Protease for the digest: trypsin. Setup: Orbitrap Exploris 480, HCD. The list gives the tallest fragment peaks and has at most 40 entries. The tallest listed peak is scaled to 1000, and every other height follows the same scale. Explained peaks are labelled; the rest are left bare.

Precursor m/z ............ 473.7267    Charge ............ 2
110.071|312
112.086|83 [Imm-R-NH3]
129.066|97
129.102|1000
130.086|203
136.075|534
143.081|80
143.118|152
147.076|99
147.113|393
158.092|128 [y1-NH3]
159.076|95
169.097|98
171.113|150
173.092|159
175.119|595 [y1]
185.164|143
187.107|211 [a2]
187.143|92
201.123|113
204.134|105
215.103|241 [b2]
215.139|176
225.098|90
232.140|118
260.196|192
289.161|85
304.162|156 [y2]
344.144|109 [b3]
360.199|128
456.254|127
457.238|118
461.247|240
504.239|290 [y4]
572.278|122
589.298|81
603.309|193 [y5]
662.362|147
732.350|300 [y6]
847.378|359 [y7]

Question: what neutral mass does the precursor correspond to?
945.439 Da = 2 × (m/z − 1.00728).

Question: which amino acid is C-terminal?
Arginine (R).

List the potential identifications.
VDEVAEER [0.99]

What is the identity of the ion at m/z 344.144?
Peak m/z 344.144 -> b3: the first 3 residues (VDE), charge 1+.